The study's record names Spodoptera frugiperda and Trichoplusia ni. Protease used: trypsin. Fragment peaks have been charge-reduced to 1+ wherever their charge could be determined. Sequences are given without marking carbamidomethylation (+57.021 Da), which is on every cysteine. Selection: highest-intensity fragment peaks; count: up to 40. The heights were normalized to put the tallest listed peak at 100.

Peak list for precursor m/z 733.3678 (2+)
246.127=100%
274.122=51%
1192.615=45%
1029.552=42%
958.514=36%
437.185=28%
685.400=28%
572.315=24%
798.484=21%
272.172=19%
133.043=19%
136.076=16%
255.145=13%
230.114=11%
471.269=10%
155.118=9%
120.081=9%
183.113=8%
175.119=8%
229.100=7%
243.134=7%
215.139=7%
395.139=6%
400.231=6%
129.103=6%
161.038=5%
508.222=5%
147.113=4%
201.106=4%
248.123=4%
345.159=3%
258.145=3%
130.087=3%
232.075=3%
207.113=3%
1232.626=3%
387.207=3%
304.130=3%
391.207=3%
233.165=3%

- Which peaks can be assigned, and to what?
  133.04 is a(1), 136.08 is imm Y, 175.12 is y(1), 215.14 is internal-LT, 232.08 is internal-AC, 246.13 is a(2), 255.15 is y(2)-NH3, 272.17 is y(2), 274.12 is b(2), 345.16 is internal-ACL, 387.21 is internal-CLL, 395.14 is internal-YAC, 400.23 is y(3), 437.19 is b(3), 471.27 is y(4), 508.22 is b(4), 572.32 is y(5), 685.40 is y(6), 798.48 is y(7), 958.51 is y(8), 1029.55 is y(9), 1192.62 is y(10)

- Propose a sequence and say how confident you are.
  * CLYACLLTAQPR [0.99]

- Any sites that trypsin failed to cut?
  The peptide contains none.

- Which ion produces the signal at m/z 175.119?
  Assignment for m/z 175.119: y(1), i.e. the last residue (R), charge 1+.

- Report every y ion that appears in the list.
  y1, y2, y3, y4, y5, y6, y7, y8, y9 and y10.

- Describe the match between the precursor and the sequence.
  The deviation from the calculated m/z of 733.3681 is -0.5 ppm.